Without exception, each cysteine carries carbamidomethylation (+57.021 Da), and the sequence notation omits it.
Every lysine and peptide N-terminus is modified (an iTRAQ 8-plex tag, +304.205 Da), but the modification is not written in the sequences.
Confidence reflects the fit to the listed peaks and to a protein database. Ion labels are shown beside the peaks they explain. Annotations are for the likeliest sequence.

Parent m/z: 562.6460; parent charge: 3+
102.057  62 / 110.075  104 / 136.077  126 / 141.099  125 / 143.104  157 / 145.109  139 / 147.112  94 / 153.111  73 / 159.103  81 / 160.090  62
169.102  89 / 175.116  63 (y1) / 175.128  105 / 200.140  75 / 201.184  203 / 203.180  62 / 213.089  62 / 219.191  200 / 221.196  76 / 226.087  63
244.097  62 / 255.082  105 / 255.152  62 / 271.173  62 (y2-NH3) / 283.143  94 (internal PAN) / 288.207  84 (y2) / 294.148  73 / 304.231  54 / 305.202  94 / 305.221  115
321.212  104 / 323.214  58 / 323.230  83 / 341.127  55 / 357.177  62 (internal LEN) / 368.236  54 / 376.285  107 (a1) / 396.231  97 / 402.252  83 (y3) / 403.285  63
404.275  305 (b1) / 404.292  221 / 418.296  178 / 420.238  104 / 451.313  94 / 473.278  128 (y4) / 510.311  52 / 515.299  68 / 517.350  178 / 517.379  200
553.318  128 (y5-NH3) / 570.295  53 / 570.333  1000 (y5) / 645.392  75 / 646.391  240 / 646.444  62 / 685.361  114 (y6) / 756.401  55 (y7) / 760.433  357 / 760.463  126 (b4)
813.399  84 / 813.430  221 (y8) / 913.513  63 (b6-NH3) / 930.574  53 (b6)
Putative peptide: VLENLGADPANIR
Match confidence: 0.99
Other possibilities: none found
Formula: C66[13C]7H124N21[15N]O23; Theoretical neutral mass: 1684.9415 Da; Precursor mass error: -15.0 ppm; Explained intensity: 35%; Cleavages seen: 10 of 12; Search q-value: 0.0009; Protein: Chaperone protein (DS421_19g657660, A0A6B9V9E2); Location: 31-43; Taxon: Arachis hypogaea; Stretches of unproven order: L2-N4

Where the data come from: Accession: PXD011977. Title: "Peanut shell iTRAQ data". In terms of species, the sample is from Arachis hypogaea. Sample conditions: run type: fraction series; material: shell; extract: high-pH reversed-phase peptide fraction; itraq channels: mixed treatment conditions. enzyme=trypsin. Acquisition instrument: TripleTOF 5600.